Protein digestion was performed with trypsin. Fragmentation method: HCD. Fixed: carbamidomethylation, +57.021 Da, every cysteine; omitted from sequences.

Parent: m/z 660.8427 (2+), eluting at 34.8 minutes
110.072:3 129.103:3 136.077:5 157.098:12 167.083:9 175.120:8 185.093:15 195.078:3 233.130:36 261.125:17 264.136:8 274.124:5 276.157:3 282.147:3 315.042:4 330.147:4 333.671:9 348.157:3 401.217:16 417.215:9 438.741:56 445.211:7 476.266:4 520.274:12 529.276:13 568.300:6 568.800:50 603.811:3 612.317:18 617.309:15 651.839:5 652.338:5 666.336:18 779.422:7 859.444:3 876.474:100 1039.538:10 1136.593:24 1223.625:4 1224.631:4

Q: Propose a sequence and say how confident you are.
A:
1. PSPYPLHQPER	very strong

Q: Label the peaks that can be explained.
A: immonium H = 110.072; immonium Y = 136.077; a(2) = 157.098; b(2)-H2O = 167.083; y(1) = 175.120; b(2) = 185.093; internal-PY-CO = 233.130; internal-PY = 261.125; b(3)-H2O = 264.136; b(3) = 282.147; internal-SPY-H2O = 330.147; y(5)^2 = 333.671; internal-SPY = 348.157; y(3) = 401.217; a(4) = 417.215; y(7)^2 = 438.741; b(4) = 445.211; internal-PLHQ = 476.266; y(8)^2 = 520.274; y(4) = 529.276; y(9)^2 = 568.800; y(10)^2 = 612.317; precursor-H2O^2 = 651.839; precursor-H2O^2 M+1 = 652.338; y(5) = 666.336; y(6) = 779.422; y(7)-NH3 = 859.444; y(7) = 876.474; y(8) = 1039.538; y(9) = 1136.593; y(10) = 1223.625; y(10) M+1 = 1224.631